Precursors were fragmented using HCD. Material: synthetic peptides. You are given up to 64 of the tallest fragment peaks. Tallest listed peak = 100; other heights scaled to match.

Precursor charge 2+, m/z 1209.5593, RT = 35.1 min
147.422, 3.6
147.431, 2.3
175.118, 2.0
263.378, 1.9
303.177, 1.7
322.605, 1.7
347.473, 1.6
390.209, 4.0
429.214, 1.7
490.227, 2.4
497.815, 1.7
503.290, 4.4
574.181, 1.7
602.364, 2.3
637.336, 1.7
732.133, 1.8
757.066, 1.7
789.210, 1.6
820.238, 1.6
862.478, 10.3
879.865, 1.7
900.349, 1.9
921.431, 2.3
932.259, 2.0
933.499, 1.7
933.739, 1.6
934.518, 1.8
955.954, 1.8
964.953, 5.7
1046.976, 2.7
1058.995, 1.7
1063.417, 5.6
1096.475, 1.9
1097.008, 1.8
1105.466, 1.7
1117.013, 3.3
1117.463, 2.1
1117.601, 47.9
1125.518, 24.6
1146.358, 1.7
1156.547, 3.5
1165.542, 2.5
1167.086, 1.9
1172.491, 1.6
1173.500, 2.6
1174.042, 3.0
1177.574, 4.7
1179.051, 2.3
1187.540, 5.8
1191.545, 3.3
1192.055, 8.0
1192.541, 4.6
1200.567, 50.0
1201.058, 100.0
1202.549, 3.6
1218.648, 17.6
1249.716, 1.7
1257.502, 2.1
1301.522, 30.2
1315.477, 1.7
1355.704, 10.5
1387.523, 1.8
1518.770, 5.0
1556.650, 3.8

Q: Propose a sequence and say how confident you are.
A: APGTYSC[Carbamidomethyl]YYHTPSAPYVLSQR
Estimated confidence: 99%

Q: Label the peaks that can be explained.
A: y1 (175.118) | y2 (303.177) | y3 (390.209) | y4 (503.290) | y5 (602.364) | y7 (862.478) | y10 (1117.601) | y11 (1218.648) | y12 (1355.704) | y13 (1518.770) | y15 2+ (921.431) | y16 2+ (964.953) | y18 2+ (1097.008) | y19 2+ (1125.518) | y20 2+ (1174.042) | b5 (490.227) | b8 (900.349) | b9 (1063.417) | b11 (1301.522) | b14 (1556.650) | y16-H2O 2+ (955.954) | y19-NH3 2+ (1117.013) | y20-NH3 2+ (1165.542) | parent-H2O 2+ (1200.567) | parent-NH3 2+ (1201.058)